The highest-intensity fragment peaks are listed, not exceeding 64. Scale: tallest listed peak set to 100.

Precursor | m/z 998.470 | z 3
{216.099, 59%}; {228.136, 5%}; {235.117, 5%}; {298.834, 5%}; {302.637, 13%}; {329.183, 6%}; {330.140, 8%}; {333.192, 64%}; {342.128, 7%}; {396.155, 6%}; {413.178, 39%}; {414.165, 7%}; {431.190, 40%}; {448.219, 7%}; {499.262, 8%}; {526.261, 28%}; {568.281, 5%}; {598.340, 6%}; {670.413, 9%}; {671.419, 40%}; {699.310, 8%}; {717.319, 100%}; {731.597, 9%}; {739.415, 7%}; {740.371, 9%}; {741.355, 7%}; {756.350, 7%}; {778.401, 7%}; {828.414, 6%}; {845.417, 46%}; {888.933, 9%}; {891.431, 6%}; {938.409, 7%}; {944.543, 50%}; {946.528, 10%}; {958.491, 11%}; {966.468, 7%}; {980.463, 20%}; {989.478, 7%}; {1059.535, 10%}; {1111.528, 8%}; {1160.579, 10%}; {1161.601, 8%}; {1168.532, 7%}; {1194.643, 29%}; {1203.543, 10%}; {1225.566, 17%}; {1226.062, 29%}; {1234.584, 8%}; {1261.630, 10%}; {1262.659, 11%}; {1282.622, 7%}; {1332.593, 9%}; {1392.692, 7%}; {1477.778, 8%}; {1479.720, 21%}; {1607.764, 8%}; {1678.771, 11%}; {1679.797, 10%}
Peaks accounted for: y2 (333.192); y3 (448.219); y6 (717.319); y7 (845.417); y8 (958.491); y9 (1059.535); y10 (1160.579); y11 (1261.630); y12 (1392.692); y13 (1479.720); y13^2 (740.371); y14 (1607.764); y21^2 (1168.532); y22^2 (1225.566); b2 (216.099); b3 (330.140); b4 (431.190); y6-H2O (699.310); b4-H2O (413.178); b4-NH3 (414.165); b5-H2O (526.261); int. IN (228.136); int. NTI (329.183); y22^2 iso1 (1226.062)
Best hit: NTNTINN(deam)GTQQQAQSMTTTIKPGDDWK (confidence 0.30); NTNTINNGTQQQAQ(deam)SMTTTIKPGDDWK (confidence 0.25); NTNTINNGTQQ(deam)QAQSMTTTIKPGDDWK (confidence 0.15); NTNTINNGTQ(deam)QQAQSMTTTIKPGDDWK (confidence 0.15)
Same sequence; the site is what is uncertain.
Organism: Homo sapiens
Measured neutral mass: 2992.388 Da

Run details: The specimen is from Homo sapiens. Sample conditions: strain: OVISE; material: cultured cells; genotype: ARID1A mutant with tet-inducible wild-type ARID1A; treatment: vehicle (DMSO); time: 96 h; medium: RPMI 1640 with 10% fetal calf serum. Digested with trypsin. The experiment used HCD for fragmentation.